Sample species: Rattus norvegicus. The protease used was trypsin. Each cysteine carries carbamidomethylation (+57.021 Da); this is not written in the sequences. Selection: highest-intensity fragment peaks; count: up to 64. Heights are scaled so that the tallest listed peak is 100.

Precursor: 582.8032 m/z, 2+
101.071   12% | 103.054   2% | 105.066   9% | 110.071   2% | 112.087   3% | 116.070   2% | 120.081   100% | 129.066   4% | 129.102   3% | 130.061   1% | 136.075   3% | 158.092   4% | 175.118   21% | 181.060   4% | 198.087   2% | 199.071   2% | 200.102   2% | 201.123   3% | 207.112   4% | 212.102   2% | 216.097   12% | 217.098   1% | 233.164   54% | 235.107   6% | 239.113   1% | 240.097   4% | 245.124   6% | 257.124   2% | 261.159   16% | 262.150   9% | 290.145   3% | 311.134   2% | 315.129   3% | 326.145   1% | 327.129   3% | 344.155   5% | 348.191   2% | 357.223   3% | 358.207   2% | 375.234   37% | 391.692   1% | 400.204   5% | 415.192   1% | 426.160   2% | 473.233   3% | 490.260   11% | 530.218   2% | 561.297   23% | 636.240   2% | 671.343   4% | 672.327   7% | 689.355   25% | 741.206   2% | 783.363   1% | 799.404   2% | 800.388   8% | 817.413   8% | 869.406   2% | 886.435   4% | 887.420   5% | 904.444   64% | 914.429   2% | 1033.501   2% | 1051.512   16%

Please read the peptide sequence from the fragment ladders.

Precursor record: m/z 582.8032 | charge 2+ | neutral mass 1163.592 Da.

y ions read from the C-terminal end; the starting point is water plus a proton (19.018):
y1 175.118: +156.100 = R
y2 262.150: +87.032 = S
y3 375.234: +113.084 = L/I
y4 490.260: +115.026 = D
y5 561.297: +71.037 = A
y6 689.355: +128.058 = Q
y7 817.413: +128.058 = Q
y8 904.444: +87.031 = S
y9 1051.512: +147.068 = F
From the last y ion to the intact peptide (MH+): 113.09 = L/I

b series from the N-terminal end, starting value H+ (1.007):
b2 261.159: +260.152 = a gap consistent with F + L/I
b3 348.191: +87.032 = S

Result: IFSQQADLSR, 1163.593 Da (calculated). Note that the steps do not separate L from I.

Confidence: high
Peak identities: imm Q = 101.071, imm R-NH3 = 112.087, imm F = 120.081, y1-NH3 = 158.092, y1 = 175.118, SQ-H2O internal = 198.087, QA internal = 200.102, LS internal = 201.123, FS-CO internal = 207.112, SQ internal = 216.097, FS-H2O internal = 217.098, a2 = 233.164, FS internal = 235.107, y2-NH3 = 245.124, QQ internal = 257.124, b2 = 261.159, y2 = 262.150, QAD internal = 315.129, SQQ-H2O internal = 326.145, SQQ internal = 344.155, b3 = 348.191, y3-H2O = 357.223, y3-NH3 = 358.207, y3 = 375.234, y7-H2O(2+) = 400.204, SQQA internal = 415.192, y4-NH3 = 473.233, y4 = 490.260, y5 = 561.297, y6-H2O = 671.343, y6-NH3 = 672.327, y6 = 689.355, y7-H2O = 799.404, y7-NH3 = 800.388, y7 = 817.413, b8-NH3 = 886.435, y8-NH3 = 887.420, y8 = 904.444, y9-H2O = 1033.501, y9 = 1051.512